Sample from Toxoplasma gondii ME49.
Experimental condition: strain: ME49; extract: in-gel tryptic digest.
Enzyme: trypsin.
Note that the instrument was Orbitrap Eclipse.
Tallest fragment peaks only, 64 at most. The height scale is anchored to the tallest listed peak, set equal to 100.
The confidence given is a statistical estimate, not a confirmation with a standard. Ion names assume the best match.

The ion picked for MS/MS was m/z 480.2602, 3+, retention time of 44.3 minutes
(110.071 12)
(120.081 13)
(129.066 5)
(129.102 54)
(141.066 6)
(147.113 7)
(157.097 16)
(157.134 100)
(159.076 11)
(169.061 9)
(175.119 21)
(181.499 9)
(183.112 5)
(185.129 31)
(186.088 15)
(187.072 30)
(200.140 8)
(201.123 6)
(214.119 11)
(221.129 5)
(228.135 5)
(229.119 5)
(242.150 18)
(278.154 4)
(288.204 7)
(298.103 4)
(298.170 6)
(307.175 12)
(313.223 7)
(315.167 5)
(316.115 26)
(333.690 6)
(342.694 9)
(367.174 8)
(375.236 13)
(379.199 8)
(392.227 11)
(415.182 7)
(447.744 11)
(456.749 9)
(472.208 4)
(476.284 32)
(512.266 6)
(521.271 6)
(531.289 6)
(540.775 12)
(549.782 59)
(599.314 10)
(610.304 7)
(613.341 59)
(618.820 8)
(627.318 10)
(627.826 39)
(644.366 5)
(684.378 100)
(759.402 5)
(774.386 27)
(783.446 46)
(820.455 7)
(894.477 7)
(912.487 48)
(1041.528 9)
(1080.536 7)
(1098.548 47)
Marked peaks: 110.071 [imm. H], 129.102 [internal GV-28], 157.097 [internal GV], 157.134 [a2], 159.076 [internal GE-28], 169.061 [internal GE-18], 175.119 [y1], 183.112 [internal SL-18], 185.129 [b2], 187.072 [internal GE], 201.123 [internal SL], 214.119 [internal GVG], 229.119 [internal EV], 242.150 [b3], 288.204 [y2], 298.103 [internal GEE-18], 298.170 [y5-18^2+], 307.175 [y5^2+], 316.115 [internal GEE], 333.690 [y6-18^2+], 342.694 [y6^2+], 375.236 [y3], 392.227 [y7^2+], 415.182 [internal VGEE], 447.744 [y8-18^2+], 456.749 [y8^2+], 476.284 [y4], 512.266 [y9-18^2+], 521.271 [y9^2+], 540.775 [y10-18^2+], 549.782 [y10^2+], 599.314 [y11^2+], 613.341 [y5], 618.820 [y12-18^2+], 627.826 [y12^2+], 684.378 [y6], 783.446 [y7], 894.477 [y8-18], 912.487 [y8], 1041.528 [y9], 1080.536 [y10-18], 1098.548 [y10]
Best hit: ALGVGEEVAHTSLR - 99%
Molecular formula: C61H103N19O21
Theoretical neutral mass: 1437.7576 Da
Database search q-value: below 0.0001
Source protein: cysteine desulfurase (TGME49_211090, A0A125YX27)
Residues: 558-571
Taxon: Toxoplasma gondii
Measured neutral mass: 1437.759 Da
Residues whose order the peaks leave open: A1-L2